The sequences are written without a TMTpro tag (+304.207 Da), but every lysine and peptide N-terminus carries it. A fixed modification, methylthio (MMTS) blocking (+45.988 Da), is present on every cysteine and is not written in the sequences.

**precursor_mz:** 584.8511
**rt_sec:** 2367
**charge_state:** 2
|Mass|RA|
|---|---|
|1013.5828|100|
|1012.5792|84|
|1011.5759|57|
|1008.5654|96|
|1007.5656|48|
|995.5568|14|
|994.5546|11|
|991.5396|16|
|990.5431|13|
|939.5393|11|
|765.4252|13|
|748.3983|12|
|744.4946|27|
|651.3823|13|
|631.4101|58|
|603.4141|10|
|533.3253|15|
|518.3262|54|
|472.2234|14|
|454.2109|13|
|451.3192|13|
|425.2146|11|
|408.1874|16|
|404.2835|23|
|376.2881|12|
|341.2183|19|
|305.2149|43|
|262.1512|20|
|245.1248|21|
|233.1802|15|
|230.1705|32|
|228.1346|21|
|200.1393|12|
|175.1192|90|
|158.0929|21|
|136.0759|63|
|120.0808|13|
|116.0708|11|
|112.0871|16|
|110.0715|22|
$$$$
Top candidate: VNLLYSR, firm, 99%
Error: -5.1 ppm
Explained intensity: 46%
Bond coverage: 6 of 6
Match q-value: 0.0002
Taxon: Homo sapiens
Neutral mass: 1167.688 Da
Assignments:
  175.12 y1
  136.08 immonium Y
  631.41 b3
  518.33 b2
  305.21 intact tag
  744.49 b4
  404.28 b1
  245.12 y2-17
  158.09 y1-17
  262.15 y2
  341.22 NLL internal
  112.09 immonium R-17
  408.19 y3-17
  765.43 y6
  651.38 y5
  748.40 y6-17
  376.29 a1
  425.21 y3
  603.41 a3

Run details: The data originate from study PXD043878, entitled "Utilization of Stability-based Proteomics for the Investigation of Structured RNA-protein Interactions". organism=Homo sapiens. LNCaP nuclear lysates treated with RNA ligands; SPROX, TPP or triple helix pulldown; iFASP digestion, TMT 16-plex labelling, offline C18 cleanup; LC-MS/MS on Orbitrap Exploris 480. Experimental condition: strain: LNCaP; material: nuclear lysate. The digestion used trypsin. The measurements used Orbitrap Exploris 480 as the mass spectrometer and HCD for fragmentation.